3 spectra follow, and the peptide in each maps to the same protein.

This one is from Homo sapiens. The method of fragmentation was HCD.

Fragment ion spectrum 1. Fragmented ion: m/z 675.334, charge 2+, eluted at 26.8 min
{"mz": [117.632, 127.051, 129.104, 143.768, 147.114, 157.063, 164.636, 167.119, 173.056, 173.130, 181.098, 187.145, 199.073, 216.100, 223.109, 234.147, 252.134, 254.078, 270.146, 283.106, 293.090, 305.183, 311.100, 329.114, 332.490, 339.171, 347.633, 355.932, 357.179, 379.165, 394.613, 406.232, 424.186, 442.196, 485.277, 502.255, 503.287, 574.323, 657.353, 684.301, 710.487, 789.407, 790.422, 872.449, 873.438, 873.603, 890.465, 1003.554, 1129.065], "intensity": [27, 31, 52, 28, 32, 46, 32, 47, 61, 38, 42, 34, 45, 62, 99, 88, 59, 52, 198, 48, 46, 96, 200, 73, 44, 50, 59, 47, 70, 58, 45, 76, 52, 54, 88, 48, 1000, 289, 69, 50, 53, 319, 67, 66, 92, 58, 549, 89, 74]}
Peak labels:
129.104: y1-H2O
147.114: y1
173.056: b2
216.100: internal TN
234.147: y2
252.134: internal TAP-H2O
270.146: internal TAP
305.183: y3
329.114: b4-H2O
357.179: internal PTAS
406.232: y4
442.196: b5-H2O
485.277: y5-H2O
503.287: y5
574.323: y6
657.353: y7-H2O
789.407: y8
872.449: y9-H2O
873.438: y9-NH3
890.465: y9
1003.554: y10
Likeliest peptide: GDSSLTNTAPTASK (99%)

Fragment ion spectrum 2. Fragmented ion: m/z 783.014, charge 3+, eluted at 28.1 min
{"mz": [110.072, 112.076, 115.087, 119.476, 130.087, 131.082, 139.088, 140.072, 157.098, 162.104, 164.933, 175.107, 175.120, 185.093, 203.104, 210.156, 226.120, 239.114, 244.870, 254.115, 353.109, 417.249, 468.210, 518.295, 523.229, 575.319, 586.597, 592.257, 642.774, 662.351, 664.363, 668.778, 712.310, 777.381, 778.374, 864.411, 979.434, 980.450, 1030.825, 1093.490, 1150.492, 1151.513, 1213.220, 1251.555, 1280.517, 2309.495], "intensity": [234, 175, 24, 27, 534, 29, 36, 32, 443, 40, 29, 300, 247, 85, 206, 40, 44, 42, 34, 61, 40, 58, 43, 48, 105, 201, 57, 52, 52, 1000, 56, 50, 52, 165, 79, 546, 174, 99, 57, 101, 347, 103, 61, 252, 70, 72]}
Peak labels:
110.072: imm. H
175.107: a2
175.120: y1
185.093: b2-H2O
203.104: b2
239.114: internal HT
417.249: y3
518.295: y4
523.229: internal PSSNH
575.319: y5
662.351: y6
777.381: y7
864.411: y8
979.434: y9
1093.490: y10
1150.492: y11
1251.555: y12
Likeliest peptide: TTPSSNHSFHTGNDSDSGTLER (99%)

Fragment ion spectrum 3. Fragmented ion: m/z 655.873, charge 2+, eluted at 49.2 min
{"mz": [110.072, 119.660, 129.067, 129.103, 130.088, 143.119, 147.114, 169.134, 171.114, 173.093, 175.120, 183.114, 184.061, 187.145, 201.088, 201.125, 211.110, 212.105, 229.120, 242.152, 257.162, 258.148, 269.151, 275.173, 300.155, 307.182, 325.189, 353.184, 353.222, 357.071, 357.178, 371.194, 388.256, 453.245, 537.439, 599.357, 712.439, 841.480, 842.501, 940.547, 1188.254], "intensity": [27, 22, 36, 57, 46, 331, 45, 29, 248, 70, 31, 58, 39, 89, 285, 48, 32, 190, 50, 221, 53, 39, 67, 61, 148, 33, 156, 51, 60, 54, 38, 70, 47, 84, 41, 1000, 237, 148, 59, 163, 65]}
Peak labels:
129.103: y1-H2O
130.088: y1-NH3
143.119: a2
147.114: y1
171.114: b2
173.093: internal AE-CO
201.088: internal AE
201.125: internal EV-CO
211.110: internal EV-H2O
212.105: internal PN
229.120: internal EV
242.152: b3
257.162: y2-H2O
258.148: y2-NH3
275.173: y2
300.155: internal AEV
325.189: internal IPN
353.184: b4-H2O
371.194: b4
388.256: y3
453.245: internal PNIQ
599.357: y5
712.439: y6
841.480: y7
940.547: y8
Likeliest peptide: GIAEVEIPNIQK (99%)

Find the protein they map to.
Rho GTPase-activating protein 17 (ARHGAP17, Q68EM7).

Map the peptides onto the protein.
GIAEVEIPNIQK (125-136), TTPSSNHSFHTGNDSDSGTLER (458-479), GDSSLTNTAPTASK (822-835).

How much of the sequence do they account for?
They cover 48 of 881 residues (5%).